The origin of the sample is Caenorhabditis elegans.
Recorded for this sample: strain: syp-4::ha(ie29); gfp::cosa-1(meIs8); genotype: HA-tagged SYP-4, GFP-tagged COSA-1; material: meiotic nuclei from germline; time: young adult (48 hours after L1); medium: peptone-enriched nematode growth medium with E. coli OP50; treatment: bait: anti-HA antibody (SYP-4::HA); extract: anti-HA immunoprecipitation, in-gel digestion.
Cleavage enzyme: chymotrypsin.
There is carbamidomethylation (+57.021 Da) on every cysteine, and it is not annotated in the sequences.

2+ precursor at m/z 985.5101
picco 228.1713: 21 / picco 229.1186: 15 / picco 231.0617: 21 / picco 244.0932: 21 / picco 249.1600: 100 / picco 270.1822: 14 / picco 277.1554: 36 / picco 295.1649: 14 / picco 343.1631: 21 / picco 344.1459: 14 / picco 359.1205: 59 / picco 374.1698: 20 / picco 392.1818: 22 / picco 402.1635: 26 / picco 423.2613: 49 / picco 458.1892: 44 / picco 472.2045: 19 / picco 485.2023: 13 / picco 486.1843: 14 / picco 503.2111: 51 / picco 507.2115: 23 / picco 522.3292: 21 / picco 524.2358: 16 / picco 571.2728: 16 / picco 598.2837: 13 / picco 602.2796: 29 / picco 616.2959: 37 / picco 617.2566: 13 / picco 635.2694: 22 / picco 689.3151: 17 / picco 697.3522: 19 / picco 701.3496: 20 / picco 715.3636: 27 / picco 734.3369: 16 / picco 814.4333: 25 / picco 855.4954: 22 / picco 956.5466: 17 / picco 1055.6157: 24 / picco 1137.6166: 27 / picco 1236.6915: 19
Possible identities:
#1 YLDDQVVTGSQEIVKLY (almost certain)
Modified residues: none; Chemical formula: C89H140N20O30; Explained intensity: 56%; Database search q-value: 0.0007; From protein: Ras GTPase-activating protein-binding protein gtbp-1 (gtbp-1, Q21351); Position in protein: 66-82; Order taken from the database: Y1-L2, T8-I13, L16-Y17
Assigned peaks: 295.1649 = y2, 423.2613 = y3, 522.3292 = y4, 1137.6166 = y10, 1236.6915 = y11, 277.1554 = b2, 392.1818 = b3, 507.2115 = b4, 635.2694 = b5, 734.3369 = b6, 374.1698 = b3-H2O, 617.2566 = b5-H2O, 249.1600 = a2, 343.1631 = internal DQV, 344.1459 = internal LDD, 359.1205 = internal DDQ, 402.1635 = internal GSQE, 458.1892 = internal DDQV, 472.2045 = internal LDDQ